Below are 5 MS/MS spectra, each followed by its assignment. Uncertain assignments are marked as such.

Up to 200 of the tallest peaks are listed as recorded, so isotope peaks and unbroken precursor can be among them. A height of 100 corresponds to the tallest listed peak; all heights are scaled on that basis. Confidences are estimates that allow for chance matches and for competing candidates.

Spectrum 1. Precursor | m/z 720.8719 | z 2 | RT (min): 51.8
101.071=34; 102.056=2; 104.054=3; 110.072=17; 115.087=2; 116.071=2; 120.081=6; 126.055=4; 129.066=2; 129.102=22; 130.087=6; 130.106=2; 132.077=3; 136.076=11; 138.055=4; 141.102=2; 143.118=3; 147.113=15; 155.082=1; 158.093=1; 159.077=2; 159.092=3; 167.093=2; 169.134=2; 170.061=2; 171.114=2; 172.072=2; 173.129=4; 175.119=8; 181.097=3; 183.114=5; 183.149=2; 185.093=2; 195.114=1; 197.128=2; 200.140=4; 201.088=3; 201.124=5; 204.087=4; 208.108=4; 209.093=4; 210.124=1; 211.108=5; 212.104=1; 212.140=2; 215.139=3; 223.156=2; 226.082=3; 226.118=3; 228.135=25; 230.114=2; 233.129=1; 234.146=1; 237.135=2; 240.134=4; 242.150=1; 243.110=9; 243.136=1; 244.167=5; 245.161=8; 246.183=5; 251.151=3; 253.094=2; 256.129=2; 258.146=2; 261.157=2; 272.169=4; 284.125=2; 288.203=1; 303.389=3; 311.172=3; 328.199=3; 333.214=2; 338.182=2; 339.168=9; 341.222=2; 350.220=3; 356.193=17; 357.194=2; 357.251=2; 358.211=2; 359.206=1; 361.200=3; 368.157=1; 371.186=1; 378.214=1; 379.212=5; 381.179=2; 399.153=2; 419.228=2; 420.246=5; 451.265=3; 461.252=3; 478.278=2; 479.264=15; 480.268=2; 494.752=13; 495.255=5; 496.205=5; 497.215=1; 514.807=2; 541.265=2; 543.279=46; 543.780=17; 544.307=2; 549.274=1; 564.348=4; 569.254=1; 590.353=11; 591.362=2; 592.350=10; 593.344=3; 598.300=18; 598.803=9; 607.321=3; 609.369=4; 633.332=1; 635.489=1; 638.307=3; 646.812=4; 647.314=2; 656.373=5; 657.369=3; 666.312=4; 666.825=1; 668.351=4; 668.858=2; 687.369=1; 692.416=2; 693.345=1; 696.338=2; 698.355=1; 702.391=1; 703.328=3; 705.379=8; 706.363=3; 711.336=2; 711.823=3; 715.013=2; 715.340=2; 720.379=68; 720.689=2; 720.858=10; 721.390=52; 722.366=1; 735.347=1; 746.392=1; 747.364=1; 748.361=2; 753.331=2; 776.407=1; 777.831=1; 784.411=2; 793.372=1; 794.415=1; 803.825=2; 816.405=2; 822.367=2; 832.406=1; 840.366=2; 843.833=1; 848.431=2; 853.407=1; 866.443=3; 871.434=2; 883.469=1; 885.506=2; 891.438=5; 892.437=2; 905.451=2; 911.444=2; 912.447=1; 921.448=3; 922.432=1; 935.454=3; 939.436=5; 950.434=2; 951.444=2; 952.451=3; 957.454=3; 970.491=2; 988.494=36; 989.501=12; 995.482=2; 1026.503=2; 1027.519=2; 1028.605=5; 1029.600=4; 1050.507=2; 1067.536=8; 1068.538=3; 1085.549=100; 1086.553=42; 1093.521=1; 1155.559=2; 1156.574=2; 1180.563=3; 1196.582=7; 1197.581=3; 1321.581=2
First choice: LNQPPE(+57.02)DGISSVK (prob. 0.75)
Labelled peaks: y1 = 147.113 | y2 = 246.183 | y3 = 333.214 | y4 = 420.246 | y6 = 590.353 | y7 = 705.379 | y8 = 891.438 | y9 = 988.494 | y9^2 = 494.752 | y10 = 1085.549 | y10^2 = 543.279 | b2 = 228.135 | b3 = 356.193 | y1-H2O = 129.102 | y1-NH3 = 130.087 | y7-H2O = 687.369 | y9-H2O = 970.491 | y10-H2O = 1067.536 | y11-NH3 = 1196.582 | y11-H2O^2 = 598.300 | b2-H2O = 210.124 | b2-NH3 = 211.108 | b3-H2O = 338.182 | b3-NH3 = 339.168 | a2 = 200.140 | a3 = 328.199 | int. GI-CO = 143.118 | int. GI = 171.114 | int. IS-CO = 173.129 | int. IS-H2O = 183.114 | int. PP = 195.114 | int. IS = 201.124 | int. QP = 226.118 | int. GIS-H2O = 240.134 | int. NQ = 243.110 | int. PE(+57.02)-CO = 256.129 | int. GIS = 258.146 | int. PE(+57.02) = 284.125 | int. PPE(+57.02) = 381.179 | int. PE(+57.02)D = 399.153 | int. PPE(+57.02)D = 496.205 | int. PE(+57.02)DGI = 569.254 | int. PPE(+57.02)DGI = 666.312 | imm. Q = 101.071 | y1-H2O+i = 130.106 | b3+i = 357.194 | y9^2+i = 495.255 | y10^2+i = 543.780 | y11-H2O^2+i = 598.803 | y8+i = 892.437 | y9+i = 989.501 | y10-H2O+i = 1068.538 | y10+i = 1086.553 | y11-NH3+i = 1197.581

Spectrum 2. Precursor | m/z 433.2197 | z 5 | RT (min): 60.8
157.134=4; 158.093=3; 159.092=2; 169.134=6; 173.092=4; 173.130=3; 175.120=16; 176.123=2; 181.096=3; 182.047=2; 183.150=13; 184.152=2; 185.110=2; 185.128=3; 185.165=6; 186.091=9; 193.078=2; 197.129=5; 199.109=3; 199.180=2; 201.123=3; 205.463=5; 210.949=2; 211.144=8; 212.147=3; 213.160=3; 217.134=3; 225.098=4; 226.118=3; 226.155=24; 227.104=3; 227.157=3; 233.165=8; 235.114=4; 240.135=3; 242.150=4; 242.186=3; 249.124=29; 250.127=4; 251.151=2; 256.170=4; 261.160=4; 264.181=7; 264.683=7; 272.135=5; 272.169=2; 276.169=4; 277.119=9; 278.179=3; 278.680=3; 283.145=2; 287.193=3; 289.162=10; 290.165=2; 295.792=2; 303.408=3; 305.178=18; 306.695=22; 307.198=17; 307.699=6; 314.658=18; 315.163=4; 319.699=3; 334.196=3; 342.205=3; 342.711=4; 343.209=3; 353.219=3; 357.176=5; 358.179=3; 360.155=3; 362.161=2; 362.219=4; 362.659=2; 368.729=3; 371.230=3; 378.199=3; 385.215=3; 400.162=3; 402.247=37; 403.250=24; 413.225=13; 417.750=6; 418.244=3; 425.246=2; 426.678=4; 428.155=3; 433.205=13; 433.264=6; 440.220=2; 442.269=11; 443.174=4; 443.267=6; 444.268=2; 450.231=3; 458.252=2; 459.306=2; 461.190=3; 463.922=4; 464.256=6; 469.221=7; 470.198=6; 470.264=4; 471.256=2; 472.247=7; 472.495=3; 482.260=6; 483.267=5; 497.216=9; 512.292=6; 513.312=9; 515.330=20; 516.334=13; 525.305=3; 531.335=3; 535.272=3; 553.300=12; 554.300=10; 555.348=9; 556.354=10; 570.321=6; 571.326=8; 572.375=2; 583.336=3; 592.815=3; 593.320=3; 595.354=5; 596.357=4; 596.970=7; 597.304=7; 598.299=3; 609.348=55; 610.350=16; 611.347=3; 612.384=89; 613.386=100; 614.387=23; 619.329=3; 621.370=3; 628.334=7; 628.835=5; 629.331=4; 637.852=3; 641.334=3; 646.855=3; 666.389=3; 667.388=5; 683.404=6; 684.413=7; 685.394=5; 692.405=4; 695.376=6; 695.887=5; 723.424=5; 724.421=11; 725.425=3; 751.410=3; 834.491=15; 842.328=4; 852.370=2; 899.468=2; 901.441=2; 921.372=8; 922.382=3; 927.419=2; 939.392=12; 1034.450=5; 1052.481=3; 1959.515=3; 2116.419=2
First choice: FEPFDHPEESIPKPVHTR (prob. 0.99)
Mass error: +1.3 ppm
Species: Homo sapiens
Peptide ends: one end was not made by the enzyme
Order not shown by the fragments: F1-E2, F4-H6, E8-I11, P12-K13
Labelled peaks: y1 = 175.120 | y2 = 276.169 | y3 = 413.225 | y4 = 512.292 | y5 = 609.348 | y5^2 = 305.178 | y7 = 834.491 | y7^2 = 417.750 | y11^2 = 646.855 | y12^2 = 695.376 | y12^3 = 463.922 | y15^3 = 596.970 | b2 = 277.119 | y1-NH3 = 158.093 | y11-H2O^2 = 637.852 | b7-H2O = 852.370 | a2 = 249.124 | int. PFD = 360.155 | int. FDH = 400.162 | int. PFDH = 497.216 | y1+i = 176.123 | a2+i = 250.127 | y12^3+i = 464.256 | y15^3+i = 597.304 | y5+i = 610.350

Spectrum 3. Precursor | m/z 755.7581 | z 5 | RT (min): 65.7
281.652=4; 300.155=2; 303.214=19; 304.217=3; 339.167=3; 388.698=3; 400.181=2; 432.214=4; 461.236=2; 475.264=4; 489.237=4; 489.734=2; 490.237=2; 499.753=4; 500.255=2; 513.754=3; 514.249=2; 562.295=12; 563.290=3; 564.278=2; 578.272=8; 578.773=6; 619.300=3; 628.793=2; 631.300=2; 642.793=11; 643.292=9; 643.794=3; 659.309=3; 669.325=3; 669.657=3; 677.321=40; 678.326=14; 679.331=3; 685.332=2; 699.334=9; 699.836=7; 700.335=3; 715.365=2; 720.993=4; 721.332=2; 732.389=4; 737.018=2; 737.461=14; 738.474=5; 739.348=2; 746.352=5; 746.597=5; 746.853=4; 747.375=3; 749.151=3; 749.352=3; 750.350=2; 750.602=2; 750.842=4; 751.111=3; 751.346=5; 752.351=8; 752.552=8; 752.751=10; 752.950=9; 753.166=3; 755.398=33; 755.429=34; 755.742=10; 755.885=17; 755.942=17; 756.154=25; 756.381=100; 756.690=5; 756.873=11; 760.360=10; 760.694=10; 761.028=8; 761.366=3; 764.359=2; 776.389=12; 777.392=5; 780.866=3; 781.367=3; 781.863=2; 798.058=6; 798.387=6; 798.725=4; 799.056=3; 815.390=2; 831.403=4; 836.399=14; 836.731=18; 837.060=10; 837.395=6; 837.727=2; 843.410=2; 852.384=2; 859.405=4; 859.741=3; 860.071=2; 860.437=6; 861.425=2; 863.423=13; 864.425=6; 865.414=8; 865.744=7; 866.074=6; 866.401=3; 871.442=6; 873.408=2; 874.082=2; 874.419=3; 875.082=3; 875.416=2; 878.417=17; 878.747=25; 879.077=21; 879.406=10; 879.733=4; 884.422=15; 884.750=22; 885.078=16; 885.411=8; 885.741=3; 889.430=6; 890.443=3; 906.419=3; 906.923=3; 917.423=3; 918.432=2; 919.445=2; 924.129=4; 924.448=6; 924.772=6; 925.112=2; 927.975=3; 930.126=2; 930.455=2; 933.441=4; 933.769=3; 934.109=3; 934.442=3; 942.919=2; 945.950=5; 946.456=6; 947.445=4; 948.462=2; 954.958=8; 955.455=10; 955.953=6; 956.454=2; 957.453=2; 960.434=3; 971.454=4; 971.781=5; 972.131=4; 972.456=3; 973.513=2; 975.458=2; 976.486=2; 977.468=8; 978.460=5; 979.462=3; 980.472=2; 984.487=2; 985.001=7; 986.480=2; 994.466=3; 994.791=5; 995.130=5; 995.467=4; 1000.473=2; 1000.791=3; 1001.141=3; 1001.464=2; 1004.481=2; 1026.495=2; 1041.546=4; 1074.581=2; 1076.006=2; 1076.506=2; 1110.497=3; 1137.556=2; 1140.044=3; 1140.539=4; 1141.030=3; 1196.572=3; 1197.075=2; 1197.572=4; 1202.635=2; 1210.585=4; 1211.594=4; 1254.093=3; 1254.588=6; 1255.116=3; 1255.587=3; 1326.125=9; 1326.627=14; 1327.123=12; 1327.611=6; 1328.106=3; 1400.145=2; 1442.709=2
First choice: R(+14.02)PLGFGSC(+57.02)HEELYSSRPYGALDSGFNSVDSGDKR (prob. 0.80)
Labelled peaks: y2 = 303.214 | y4 = 475.264 | y5 = 562.295 | y5^2 = 281.652 | y6 = 677.321 | y6^2 = 339.167 | y7 = 776.389 | y7^2 = 388.698 | y8 = 863.423 | y8^2 = 432.214 | y9 = 977.468 | y9^2 = 489.237 | y24^3 = 874.082 | b8 = 889.430 | b9 = 1026.495 | b9^2 = 513.754 | b10^2 = 578.272 | b11^2 = 642.793 | b12^2 = 699.334 | b13^2 = 780.866 | b16^2 = 945.950 | b17^2 = 994.466 | b18^2 = 1076.006 | b20^2 = 1140.044 | b20^3 = 760.360 | b21^2 = 1196.572 | b21^3 = 798.058 | b22^2 = 1254.093 | b22^3 = 836.399 | b23^3 = 865.414 | b24^2 = 1326.125 | b24^3 = 884.422 | b25^3 = 933.441 | b26^3 = 971.454 | b27^3 = 1000.473 | y6-H2O = 659.309 | y9-NH3 = 960.434 | precursor-NH3^5 = 752.351 | int. ALD = 300.155 | y2+i = 304.217 | y9^2+i = 489.734 | y9^2+2i = 490.237 | b10^2+i = 578.773 | b11^2+i = 643.292 | b11^2+2i = 643.794 | y6+i = 678.326 | y6+2i = 679.331 | b12^2+i = 699.836 | b12^2+2i = 700.335 | precursor-NH3^5+i = 752.552 | precursor-NH3^5+2i = 752.751 | precursor-NH3^5+3i = 752.950 | b20^3+i = 760.694 | b20^3+2i = 761.028 | b20^3+3i = 761.366 | y7+i = 777.392 | b13^2+i = 781.367 | b13^2+2i = 781.863 | b21^3+i = 798.387 | b21^3+2i = 798.725 | b21^3+3i = 799.056 | b22^3+i = 836.731 | b22^3+2i = 837.060 | b22^3+3i = 837.395 | y8+i = 864.425 | b23^3+i = 865.744 | b23^3+2i = 866.074 | b23^3+3i = 866.401 | y24^3+i = 874.419 | b24^3+i = 884.750 | b24^3+2i = 885.078 | b24^3+3i = 885.411 | b25^3+i = 933.769 | b25^3+2i = 934.109 | b25^3+3i = 934.442 | b16^2+i = 946.456 | b26^3+i = 971.781 | b18^2+i = 1076.506 | b20^2+i = 1140.539 | b21^2+i = 1197.075 | b21^2+2i = 1197.572 | b22^2+i = 1254.588 | b24^2+i = 1326.627 | b24^2+2i = 1327.123

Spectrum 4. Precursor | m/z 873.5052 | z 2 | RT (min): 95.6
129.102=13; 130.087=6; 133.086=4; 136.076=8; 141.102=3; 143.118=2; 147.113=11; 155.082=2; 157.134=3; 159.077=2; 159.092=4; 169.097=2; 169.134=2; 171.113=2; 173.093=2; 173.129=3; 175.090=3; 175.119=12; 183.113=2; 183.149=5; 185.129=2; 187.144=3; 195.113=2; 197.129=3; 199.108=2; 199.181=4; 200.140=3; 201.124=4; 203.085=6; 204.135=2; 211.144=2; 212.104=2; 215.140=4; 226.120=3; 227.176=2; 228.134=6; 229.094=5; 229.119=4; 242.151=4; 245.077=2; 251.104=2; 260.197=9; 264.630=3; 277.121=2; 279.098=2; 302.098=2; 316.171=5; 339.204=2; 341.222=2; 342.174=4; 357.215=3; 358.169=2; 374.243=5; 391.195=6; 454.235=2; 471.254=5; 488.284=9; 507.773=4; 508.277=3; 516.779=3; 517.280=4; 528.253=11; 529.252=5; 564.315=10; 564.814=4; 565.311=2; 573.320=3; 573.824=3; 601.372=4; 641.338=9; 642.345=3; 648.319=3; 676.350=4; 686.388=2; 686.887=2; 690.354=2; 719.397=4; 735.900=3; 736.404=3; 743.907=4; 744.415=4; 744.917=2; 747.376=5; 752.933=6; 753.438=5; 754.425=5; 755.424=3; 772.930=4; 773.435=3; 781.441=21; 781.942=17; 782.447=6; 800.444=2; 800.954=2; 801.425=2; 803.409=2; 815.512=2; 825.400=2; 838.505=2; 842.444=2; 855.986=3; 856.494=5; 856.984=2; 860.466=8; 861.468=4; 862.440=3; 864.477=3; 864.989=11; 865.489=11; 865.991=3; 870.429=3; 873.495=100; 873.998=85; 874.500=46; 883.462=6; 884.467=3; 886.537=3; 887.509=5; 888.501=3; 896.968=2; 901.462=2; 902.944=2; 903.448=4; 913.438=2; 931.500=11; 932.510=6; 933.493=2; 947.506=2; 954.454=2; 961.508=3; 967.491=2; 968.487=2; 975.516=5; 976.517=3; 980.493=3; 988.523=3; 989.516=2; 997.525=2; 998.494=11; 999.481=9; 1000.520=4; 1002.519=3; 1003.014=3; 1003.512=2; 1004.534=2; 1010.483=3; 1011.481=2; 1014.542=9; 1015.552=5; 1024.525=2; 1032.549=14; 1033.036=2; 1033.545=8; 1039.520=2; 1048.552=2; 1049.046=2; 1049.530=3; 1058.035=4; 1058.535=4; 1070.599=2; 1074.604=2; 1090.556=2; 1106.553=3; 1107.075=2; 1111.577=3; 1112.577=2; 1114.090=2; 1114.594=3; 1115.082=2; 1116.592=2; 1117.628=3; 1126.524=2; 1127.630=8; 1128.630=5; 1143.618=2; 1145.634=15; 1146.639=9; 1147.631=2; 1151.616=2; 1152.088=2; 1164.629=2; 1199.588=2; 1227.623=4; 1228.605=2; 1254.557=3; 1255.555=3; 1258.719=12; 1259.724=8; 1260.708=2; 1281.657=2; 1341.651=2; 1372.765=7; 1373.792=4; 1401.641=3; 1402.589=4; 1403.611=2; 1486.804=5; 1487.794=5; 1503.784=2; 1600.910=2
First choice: AIGPH(+57.02)DVLATLLNNLK (prob. 0.60); else AIGPHD(+57.02)VLATLLNNLK (prob. 0.15)
Too few site-determining ions to place the modification firmly.
Labelled peaks (best match): y1 = 147.113 | y2 = 260.197 | y3 = 374.243 | y4 = 488.284 | y5 = 601.372 | y8 = 886.537 | y13^2 = 752.933 | y14^2 = 781.441 | b2 = 185.129 | b3 = 242.151 | b4 = 339.204 | b6 = 648.319 | b7 = 747.376 | b8 = 860.466 | b9 = 931.500 | b10 = 1032.549 | b10^2 = 516.779 | b11 = 1145.634 | b11^2 = 573.320 | b12 = 1258.719 | b13 = 1372.765 | b14 = 1486.804 | b14^2 = 743.907 | b15^2 = 800.444 | y1-H2O = 129.102 | y1-NH3 = 130.087 | y3-NH3 = 357.215 | y4-NH3 = 471.254 | y13-NH3^2 = 744.415 | y14-NH3^2 = 772.930 | b10-H2O = 1014.542 | b10-H2O^2 = 507.773 | b11-H2O = 1127.630 | b11-H2O^2 = 564.315 | a2 = 157.134 | precursor-NH3^2 = 864.989 | int. IG-CO = 143.118 | int. GP = 155.082 | int. IG = 171.113 | int. AT = 173.093 | int. TL-CO = 187.144 | int. TL-H2O = 197.129 | int. LL-CO = 199.181 | int. LN-CO = 200.140 | int. TL = 215.140 | int. LL = 227.176 | int. LN = 228.134 | int. NN = 229.094 | int. LLN = 341.222 | b10-H2O^2+i = 508.277 | b10^2+i = 517.280 | b11-H2O^2+i = 564.814 | b11-H2O^2+2i = 565.311 | b11^2+i = 573.824 | y13-NH3^2+i = 744.917 | y13^2+i = 753.438 | y14-NH3^2+i = 773.435 | y14^2+i = 781.942 | y14^2+2i = 782.447 | b8+i = 861.468 | precursor-NH3^2+i = 865.489 | precursor-NH3^2+2i = 865.991 | b9+i = 932.510 | b10-H2O+i = 1015.552 | b10+i = 1033.545 | b11-H2O+i = 1128.630 | b11+i = 1146.639 | b12+i = 1259.724

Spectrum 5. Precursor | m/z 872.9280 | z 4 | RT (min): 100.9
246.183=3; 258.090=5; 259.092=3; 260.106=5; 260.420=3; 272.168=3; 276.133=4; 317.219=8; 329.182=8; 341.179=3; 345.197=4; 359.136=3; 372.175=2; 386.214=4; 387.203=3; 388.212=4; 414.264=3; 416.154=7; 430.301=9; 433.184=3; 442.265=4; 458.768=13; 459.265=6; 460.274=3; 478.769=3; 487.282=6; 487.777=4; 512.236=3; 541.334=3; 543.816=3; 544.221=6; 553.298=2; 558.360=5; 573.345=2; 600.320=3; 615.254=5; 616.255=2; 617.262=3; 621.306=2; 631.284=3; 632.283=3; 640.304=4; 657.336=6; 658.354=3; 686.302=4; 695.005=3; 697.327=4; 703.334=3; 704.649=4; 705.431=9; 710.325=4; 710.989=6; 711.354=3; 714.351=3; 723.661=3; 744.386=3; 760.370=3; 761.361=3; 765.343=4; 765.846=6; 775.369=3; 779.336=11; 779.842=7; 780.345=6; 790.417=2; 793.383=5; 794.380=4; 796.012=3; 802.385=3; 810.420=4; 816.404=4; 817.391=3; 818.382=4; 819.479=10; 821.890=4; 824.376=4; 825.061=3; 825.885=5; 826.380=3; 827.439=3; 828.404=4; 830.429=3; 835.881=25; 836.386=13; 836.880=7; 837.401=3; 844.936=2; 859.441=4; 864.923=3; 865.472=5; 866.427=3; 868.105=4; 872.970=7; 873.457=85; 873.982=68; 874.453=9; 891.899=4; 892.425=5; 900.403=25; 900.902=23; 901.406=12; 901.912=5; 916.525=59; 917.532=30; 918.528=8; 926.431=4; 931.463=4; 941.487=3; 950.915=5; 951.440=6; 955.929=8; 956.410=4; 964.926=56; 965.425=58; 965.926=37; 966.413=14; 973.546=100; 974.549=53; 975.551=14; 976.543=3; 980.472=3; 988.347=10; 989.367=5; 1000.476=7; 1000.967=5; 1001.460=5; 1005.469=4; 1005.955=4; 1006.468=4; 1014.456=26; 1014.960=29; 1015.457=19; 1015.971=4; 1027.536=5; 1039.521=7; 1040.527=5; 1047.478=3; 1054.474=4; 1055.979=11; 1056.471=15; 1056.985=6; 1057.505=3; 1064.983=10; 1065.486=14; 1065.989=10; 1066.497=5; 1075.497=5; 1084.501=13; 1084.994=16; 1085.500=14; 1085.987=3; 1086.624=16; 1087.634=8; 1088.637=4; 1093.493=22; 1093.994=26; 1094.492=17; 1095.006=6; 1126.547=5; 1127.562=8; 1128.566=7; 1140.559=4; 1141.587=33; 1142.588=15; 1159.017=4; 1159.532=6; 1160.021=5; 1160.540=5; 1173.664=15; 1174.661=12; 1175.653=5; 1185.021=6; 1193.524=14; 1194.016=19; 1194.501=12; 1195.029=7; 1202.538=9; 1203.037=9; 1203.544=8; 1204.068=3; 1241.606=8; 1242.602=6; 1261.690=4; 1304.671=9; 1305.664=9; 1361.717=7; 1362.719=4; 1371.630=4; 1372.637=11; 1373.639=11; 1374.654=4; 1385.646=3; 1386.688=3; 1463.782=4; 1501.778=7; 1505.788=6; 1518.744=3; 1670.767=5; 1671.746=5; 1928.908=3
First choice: unknown

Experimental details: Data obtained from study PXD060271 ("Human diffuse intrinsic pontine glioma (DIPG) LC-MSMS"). Species sampled: Homo sapiens. Whole cell lysates pulled down with anti-Flag affinity gel; eluates run on SDS-PAGE, Coomassie-stained, all bands excised and in-gel digested; LC-MS/MS on Q Exactive HF; proteins searched against human UniProt at 1% FDR. The sample: material: cells; extract: anti-Flag immunoprecipitation. The proteins underwent trypsin digestion. Instrument and fragmentation method: Q Exactive HF, HCD.